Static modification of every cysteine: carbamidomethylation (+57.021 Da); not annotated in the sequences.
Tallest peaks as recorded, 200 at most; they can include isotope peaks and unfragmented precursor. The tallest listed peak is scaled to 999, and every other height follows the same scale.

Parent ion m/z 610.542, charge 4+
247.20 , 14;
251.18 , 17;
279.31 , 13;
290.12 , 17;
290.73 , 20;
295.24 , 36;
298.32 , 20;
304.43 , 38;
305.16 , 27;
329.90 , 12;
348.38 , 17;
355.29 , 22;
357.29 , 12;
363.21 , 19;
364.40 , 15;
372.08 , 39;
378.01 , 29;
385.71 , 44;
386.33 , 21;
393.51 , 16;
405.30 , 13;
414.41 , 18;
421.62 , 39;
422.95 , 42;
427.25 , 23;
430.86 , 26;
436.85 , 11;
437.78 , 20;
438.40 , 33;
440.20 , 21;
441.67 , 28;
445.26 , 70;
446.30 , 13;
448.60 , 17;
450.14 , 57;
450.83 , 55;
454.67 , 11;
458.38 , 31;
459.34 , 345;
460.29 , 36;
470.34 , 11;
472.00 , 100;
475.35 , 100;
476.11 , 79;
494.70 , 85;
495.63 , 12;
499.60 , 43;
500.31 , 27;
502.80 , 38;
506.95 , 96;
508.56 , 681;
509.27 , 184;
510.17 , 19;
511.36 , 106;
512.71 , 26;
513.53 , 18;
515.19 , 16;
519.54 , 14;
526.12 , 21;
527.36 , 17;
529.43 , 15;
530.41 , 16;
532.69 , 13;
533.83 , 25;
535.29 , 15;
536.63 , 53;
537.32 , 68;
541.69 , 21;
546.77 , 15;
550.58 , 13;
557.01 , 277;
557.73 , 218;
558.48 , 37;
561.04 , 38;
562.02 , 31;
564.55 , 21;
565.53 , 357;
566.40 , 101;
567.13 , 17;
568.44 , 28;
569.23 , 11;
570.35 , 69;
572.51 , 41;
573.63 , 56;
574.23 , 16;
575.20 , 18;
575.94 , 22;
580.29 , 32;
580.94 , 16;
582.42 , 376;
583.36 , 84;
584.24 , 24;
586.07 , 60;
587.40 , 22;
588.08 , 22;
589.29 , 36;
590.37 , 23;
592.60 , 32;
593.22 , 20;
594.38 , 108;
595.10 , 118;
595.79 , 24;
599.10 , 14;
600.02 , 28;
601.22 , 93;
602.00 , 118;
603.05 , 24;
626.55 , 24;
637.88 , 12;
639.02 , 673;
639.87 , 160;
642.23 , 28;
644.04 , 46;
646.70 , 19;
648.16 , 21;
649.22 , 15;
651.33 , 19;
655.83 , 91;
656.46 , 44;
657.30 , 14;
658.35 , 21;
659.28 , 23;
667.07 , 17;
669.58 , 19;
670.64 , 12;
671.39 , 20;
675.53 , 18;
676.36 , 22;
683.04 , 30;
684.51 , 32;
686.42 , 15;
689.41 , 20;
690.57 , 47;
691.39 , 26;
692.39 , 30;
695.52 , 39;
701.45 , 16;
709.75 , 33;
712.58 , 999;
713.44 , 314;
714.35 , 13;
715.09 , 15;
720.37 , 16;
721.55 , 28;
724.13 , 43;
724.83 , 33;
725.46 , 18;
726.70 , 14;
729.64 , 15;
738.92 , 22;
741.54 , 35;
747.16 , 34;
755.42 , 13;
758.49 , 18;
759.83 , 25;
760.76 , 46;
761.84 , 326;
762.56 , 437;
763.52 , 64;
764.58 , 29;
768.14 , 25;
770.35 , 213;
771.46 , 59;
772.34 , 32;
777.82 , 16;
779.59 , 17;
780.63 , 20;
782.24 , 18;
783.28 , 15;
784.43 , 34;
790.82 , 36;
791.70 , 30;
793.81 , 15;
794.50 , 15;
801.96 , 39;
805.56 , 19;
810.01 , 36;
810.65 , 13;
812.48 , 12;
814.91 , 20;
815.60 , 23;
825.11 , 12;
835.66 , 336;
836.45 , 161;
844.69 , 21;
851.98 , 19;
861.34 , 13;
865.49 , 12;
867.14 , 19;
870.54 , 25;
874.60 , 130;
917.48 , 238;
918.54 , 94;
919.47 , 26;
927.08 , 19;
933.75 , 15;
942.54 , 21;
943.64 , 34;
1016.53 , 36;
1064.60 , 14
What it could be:
1. LHGDSPYFVM[+15.9949]FGPDICGPGTKK | very high
Modified residues: oxidation on M10
Elemental formula: C110H163N27O32S2
Share of listed intensity explained: 41%
Cleavages seen: 6 of 21
Precursor neutral mass: 2438.139 Da
Peaks accounted for: 459.34: b8++, 475.35: y13+++, 508.56: y14+++ or b9++, 565.53: y11++, 582.42: b10++, 587.40: y6+, 639.02: y12++, 655.83: b11++, 712.58: y13++, 761.84: y14++, 770.35: b7+, 771.46: b7+ M+1, 835.66: y15++, 917.48: b8+, 918.54: b8+ M+1, 1016.53: b9+

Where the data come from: The material is from Magallana gigas. Recorded for this sample: material: gill mitochondria; extract: phosphoprotein-enriched mitochondrial proteins. Digestion was done with trypsin. Low-resolution MS/MS; allow 0.5 m/z on fragment masses.